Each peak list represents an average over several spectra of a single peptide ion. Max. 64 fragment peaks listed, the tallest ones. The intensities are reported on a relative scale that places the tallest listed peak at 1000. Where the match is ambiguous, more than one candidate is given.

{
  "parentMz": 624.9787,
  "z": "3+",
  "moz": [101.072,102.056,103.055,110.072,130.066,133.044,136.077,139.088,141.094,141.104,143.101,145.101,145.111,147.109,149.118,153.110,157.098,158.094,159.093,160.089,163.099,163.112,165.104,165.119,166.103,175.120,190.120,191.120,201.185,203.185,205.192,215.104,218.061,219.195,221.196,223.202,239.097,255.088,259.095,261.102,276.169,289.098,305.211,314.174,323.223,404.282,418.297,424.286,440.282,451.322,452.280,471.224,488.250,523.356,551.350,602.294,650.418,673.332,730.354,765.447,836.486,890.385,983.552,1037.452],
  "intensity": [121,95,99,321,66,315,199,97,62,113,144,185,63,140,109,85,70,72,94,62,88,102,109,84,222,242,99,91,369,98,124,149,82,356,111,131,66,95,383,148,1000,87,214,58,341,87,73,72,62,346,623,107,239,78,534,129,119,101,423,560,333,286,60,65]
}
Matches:
#1 [iTRAQ8plex]-FVVDAFC[Carbamidomethyl]GANPDTR | high
Monoisotopic mass: 1871.9143 Da
Intensity explained: 51%
Source protein: Phosphoenolpyruvate carboxykinase (ATP) (pckA, P22259)
Position in protein: 119-132
Order taken from the database: P11-D12
Assigned peaks: 276.169 -> y2, 452.280 -> b1, 765.447 -> b4, 551.350 -> b2, 730.354 -> y7, 836.486 -> b5, 133.044 -> C(cam) immonium, 890.385 -> y8, 175.120 -> y1, 488.250 -> y4, 305.211 -> cleaved tag, 215.104 -> VD internal, 602.294 -> y5, 650.418 -> b3, 471.224 -> y4-NH3, 673.332 -> y6, 289.098 -> C[Carbamidomethyl]GA internal, 218.061 -> C[Carbamidomethyl]G internal, 523.356 -> a2, 424.286 -> a1, 158.094 -> y1-NH3, 1037.452 -> y9, 983.552 -> b6, 314.174 -> VVD internal

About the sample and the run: organism=Escherichia coli. The fragments were produced by HCD.